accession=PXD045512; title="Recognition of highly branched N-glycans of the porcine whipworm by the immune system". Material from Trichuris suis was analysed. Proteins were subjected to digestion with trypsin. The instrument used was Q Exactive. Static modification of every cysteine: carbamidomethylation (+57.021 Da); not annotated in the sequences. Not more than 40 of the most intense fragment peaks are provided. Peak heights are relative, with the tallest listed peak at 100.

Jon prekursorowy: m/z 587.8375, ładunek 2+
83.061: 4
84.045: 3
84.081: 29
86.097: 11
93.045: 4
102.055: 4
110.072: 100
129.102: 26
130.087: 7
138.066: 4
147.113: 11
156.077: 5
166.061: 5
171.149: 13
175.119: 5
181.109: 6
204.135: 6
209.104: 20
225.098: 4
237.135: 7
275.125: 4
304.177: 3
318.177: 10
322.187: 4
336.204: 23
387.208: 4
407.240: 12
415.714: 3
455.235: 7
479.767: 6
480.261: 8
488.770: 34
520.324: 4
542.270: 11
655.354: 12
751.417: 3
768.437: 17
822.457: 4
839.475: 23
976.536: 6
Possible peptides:
#1 VVHAILSHNGK, 0.99
Formula: C52H87N17O14
Theoretical neutral mass: 1173.6618 Da
Mass error: -1.2 ppm
Protein match: Calreticulin (M513_04102, A0A085NG03)
Neutral mass: 1173.660 Da
Order not fixed by the main ion series: none
Assignments: 84.081 = K-NH3 immonium, 86.097 = L/I immonium, 110.072 = H immonium, 129.102 = y1-H2O+, 130.087 = y1-NH3+, 147.113 = y1+, 171.149 = a2+, 181.109 = internal-HA-CO, 204.135 = y2+, 209.104 = internal-HA, 225.098 = internal-SH, 237.135 = internal-VH, 318.177 = y3+, 322.187 = internal-HAI, 336.204 = b3+, 407.240 = b4+, 455.235 = y4+, 479.767 = y9-H2O++, 480.261 = y9-NH3++, 488.770 = y9++, 520.324 = b5+, 542.270 = y5+, 655.354 = y6+, 751.417 = y7-NH3+, 768.437 = y7+, 839.475 = y8+, 976.536 = y9+